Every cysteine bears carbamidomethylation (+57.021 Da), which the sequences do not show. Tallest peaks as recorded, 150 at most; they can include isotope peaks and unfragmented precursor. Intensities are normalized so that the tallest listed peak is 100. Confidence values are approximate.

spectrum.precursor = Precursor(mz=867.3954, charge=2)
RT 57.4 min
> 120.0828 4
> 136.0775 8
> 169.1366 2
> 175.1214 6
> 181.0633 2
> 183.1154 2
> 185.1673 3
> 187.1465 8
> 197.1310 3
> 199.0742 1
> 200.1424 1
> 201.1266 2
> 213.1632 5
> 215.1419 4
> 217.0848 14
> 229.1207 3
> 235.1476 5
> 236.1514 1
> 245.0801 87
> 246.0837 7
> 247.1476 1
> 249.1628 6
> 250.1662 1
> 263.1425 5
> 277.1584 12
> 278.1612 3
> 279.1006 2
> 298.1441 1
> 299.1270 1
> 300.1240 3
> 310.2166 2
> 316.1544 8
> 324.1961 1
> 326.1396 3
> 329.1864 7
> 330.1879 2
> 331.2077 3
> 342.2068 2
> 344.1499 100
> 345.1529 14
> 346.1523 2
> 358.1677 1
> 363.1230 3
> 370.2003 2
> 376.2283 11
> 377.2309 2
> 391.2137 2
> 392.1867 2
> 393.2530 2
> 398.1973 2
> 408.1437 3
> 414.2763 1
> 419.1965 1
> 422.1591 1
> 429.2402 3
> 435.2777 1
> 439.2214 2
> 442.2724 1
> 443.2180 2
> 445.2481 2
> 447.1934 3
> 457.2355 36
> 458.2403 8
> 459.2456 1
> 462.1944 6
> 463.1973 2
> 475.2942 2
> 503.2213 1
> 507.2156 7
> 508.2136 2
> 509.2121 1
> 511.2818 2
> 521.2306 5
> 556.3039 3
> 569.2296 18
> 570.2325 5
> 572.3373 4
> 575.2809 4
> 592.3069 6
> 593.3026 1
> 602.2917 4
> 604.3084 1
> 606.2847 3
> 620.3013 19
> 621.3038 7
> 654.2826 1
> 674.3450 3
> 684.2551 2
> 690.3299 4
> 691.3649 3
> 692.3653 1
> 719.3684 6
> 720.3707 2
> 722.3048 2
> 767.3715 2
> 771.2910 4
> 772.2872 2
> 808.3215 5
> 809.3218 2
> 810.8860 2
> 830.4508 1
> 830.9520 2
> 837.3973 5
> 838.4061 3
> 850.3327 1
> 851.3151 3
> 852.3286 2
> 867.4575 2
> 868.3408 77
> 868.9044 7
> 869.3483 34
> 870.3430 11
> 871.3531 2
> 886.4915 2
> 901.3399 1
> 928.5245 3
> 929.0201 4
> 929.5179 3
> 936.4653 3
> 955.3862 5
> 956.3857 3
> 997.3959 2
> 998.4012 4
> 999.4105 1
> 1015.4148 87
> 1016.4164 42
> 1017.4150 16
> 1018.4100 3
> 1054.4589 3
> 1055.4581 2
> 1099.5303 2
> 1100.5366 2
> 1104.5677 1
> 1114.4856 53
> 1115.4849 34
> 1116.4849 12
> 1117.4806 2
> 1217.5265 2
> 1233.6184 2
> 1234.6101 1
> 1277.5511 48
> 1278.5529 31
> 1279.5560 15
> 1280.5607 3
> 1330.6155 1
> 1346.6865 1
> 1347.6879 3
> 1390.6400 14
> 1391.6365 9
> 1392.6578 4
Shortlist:
* DEVLYVFPSDFCRS: strong
PTMs: only the fixed ones | Chemical formula: C78H112N18O25S | Bonds covered: 5 of 13 | Neutral mass: 1732.776 Da | Residues the ladder does not order: D1-E2, F7-S14
Fragment annotation: imm. F = 120.0828; imm. Y = 136.0775; internal VL-CO = 185.1673; internal EV-CO = 201.1266; internal VL = 213.1632; a2+ = 217.0848; internal EV = 229.1207; internal YV-CO = 235.1476; internal YV-CO 13C = 236.1514; b2+ = 245.0801; b2+ 13C = 246.0837; internal VF = 247.1476; internal LY-CO = 249.1628; internal LY-CO 13C = 250.1662; internal YV = 263.1425; internal LY = 277.1584; internal LY 13C = 278.1612; internal PSD = 300.1240; a3+ = 316.1544; internal EVL-H2O = 324.1961; b3-H2O+ = 326.1396; internal EVL = 342.2068; b3+ = 344.1499; b3+ 13C = 345.1529; internal VLY = 376.2283; internal VLY 13C = 377.2309; a4+ = 429.2402; b4-H2O+ = 439.2214; internal FPSD = 447.1934; b4+ = 457.2355; b4+ 13C = 458.2403; b4+ 13C2 = 459.2456; internal VLYV = 475.2942; a5+ = 592.3069; b5-H2O+ = 602.2917; b5+ = 620.3013; b5+ 13C = 621.3038; b6+ = 719.3684; b6+ 13C = 720.3707; y8-NH3+ = 998.4012; y8-NH3+ 13C = 999.4105; y9+ = 1114.4856; y9+ 13C = 1115.4849; y9+ 13C2 = 1116.4849; y9+ 13C3 = 1117.4806; y10+ = 1277.5511; y10+ 13C = 1278.5529; y10+ 13C2 = 1279.5560; y10+ 13C3 = 1280.5607; y11+ = 1390.6400; y11+ 13C = 1391.6365

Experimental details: Biological source: Homo sapiens. Fragmented by HCD.